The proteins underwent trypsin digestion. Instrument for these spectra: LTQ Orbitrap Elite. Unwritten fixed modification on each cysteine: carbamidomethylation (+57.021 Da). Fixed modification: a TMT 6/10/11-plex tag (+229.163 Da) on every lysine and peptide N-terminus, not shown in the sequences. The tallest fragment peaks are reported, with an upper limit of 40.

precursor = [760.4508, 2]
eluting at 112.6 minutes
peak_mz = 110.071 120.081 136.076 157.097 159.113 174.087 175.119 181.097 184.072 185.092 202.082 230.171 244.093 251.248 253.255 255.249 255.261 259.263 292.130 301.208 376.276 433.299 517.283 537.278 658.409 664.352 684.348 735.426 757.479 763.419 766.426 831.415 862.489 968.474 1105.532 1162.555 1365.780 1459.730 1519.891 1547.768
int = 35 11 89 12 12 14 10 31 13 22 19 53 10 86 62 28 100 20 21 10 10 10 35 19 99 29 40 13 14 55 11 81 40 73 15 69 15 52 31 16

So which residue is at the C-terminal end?
K, lysine.

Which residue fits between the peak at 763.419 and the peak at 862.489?
The difference is 99.070, which corresponds to valine (V), residue mass 99.068.

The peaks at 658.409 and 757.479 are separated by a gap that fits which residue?
Peak-to-peak difference 99.070; matches valine (V), residue mass 99.068.

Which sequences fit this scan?
ATDFVVPGAGK
Confidence in the match: very strong, 99%

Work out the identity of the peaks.
120.081 [F immonium]; 230.171 [intact tag]; 301.208 [b1]; 376.276 [y1]; 433.299 [y2]; 517.283 [b3]; 658.409 [y5]; 664.352 [b4]; 735.426 [a5]; 757.479 [y6]; 763.419 [b5]; 862.489 [b6]; 1519.891 [prec]